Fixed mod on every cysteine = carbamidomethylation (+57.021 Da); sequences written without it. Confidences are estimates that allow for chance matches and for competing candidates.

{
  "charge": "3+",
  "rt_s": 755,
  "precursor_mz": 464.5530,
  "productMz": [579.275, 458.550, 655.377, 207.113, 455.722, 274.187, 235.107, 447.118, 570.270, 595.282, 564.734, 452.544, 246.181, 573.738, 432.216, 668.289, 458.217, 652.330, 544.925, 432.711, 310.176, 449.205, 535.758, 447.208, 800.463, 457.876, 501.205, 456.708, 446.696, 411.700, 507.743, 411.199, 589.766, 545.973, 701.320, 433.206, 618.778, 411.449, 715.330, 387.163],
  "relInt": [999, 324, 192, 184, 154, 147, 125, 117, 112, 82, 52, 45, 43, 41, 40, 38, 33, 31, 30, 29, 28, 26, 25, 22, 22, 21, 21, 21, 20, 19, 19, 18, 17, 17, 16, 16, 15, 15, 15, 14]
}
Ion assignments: 246.181: y2, 535.758: y9^2+, 579.275: y10^2+, 235.107: b2, 573.738: b10^2+, 570.270: y10-H2O^2+, 564.734: b10-H2O^2+, 207.113: a2, 458.550: precursor-H2O^3+
Possible peptides: {"SFSETQHEAEVK": "85%"}
Modified residues: none | Formula: C59H90N16O23 | Error: +0.5 ppm | Intensity explained: 59% | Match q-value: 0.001 | Order not shown by the fragments: S1-F2, E4-E10, V11-K12

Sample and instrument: Organism of origin: Staphylococcus aureus. Sample details: strain: USA300 JE2; material: cells; medium: tryptic soy agar with 100 mM MgCl2; time: 24 h growth; extract: streptavidin enrichment of probe-labelled proteins. The digest was prepared with trypsin. Acquisition details: instrument LTQ Orbitrap, fragmentation CID.